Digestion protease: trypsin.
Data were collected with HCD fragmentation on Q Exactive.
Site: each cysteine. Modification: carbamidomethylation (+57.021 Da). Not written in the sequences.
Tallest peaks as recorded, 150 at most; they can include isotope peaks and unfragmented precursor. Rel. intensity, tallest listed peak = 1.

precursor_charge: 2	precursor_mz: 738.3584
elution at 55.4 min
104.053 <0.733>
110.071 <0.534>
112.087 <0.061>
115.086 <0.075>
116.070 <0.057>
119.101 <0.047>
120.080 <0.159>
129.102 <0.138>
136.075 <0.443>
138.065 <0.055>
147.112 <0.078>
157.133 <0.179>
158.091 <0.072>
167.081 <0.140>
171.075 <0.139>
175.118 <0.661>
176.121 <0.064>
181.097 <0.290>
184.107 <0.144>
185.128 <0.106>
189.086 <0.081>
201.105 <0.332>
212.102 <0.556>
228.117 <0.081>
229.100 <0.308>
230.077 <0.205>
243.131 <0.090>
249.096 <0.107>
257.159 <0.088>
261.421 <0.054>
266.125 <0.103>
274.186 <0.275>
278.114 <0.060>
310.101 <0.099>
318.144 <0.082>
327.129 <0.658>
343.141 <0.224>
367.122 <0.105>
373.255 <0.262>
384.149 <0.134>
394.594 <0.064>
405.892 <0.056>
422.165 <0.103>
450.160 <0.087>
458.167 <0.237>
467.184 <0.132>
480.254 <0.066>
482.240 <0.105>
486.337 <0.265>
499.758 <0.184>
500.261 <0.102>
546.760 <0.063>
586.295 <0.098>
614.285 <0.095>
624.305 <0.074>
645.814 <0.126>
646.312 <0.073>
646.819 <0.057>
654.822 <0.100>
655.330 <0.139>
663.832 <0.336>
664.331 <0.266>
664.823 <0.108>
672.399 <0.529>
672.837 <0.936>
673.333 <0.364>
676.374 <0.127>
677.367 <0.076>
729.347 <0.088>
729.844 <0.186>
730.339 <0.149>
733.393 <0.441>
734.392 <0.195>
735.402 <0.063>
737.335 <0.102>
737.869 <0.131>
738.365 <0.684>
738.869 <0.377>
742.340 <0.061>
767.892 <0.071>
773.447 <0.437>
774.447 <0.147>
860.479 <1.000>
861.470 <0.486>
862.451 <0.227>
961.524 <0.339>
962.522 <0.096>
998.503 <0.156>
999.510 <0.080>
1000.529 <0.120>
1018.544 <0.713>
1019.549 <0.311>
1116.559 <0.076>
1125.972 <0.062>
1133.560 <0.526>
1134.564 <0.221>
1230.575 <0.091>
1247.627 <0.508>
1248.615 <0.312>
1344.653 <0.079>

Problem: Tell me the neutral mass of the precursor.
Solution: In daltons, 1474.702, from (m/z − 1.00728) × 2.

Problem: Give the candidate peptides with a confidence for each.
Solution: MPNDGTSTGEIVVR (confidence 0.99)

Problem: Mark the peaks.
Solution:
y1	175.12
y2	274.19
y3	373.26
y4	486.34
y6	672.40
y7	773.45
y8	860.48
y9	961.52
y10	1018.54
y12	1247.63
y12^2	624.31
y13	1344.65
y13^2	672.84
b2	229.10
b3	343.14
b4	458.17
y1-NH3	158.09
y2-NH3	257.16
y10-H2O	1000.53
y11-NH3	1116.56
y12-NH3	1230.58
y13-H2O^2	663.83
a2	201.11
precursor-H2O^2	729.35
precursor-NH3^2	729.84
int(TS-H2O)	171.08
int(PN-CO)	184.11
int(TS)	189.09
int(PN)	212.10
int(ND)	230.08
int(EI)	243.13
int(PND)	327.13
int(PNDG)	384.15
M immonium	104.05
R-NH3 immonium	112.09
y1 isotope	176.12
y13-H2O^2 isotope	664.33
y13^2 isotope	673.33
precursor-NH3^2 isotope	730.34
y7 isotope	774.45
y9 isotope	962.52
y10 isotope	1019.55

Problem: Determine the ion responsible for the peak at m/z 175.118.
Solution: The ion observed at m/z 175.118 is y1. It represents the last residue (R), charge 1+.